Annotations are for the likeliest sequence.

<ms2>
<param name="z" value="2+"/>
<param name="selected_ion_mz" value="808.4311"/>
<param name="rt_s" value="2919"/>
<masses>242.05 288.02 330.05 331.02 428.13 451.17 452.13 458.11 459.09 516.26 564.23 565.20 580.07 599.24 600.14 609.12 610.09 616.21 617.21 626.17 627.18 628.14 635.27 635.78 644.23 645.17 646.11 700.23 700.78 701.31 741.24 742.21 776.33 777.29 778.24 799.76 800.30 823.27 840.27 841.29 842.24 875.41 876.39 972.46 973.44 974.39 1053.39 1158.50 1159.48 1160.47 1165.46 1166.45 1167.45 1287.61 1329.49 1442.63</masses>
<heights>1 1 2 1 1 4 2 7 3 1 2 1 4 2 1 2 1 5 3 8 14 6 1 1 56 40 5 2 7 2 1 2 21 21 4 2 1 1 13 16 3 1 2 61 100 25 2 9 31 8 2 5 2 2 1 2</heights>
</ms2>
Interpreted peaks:
  451.17 y3
  564.23 y4
  776.33 y6
  972.46 y8
  1158.50 y9
  700.78 y11(2+)
  330.05 b3
  458.11 b4
  644.23 b5
  741.24 b6
  840.27 b7
  1165.46 b10
  626.17 b5-H2O
  627.18 b5-NH3
  616.21 a5
  459.09 b4 iso1
  628.14 b5-NH3 iso1
Putative IDs:
- SELQWPVPDIYLR (very strong)
PTMs: none | Precursor mass error: +4.4 ppm | Bonds covered: 8 of 12 | Protein: Apolipoprotein B-100 (APOB, P04114) | Species: Homo sapiens | Peptide ends: one end was not made by the enzyme

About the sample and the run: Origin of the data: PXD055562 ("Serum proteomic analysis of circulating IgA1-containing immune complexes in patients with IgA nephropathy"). Material from Homo sapiens was analysed. The proteins underwent trypsin digestion. What were the spectra measured on? LTQ Orbitrap Velos. Fragment tolerance: 0.5 m/z.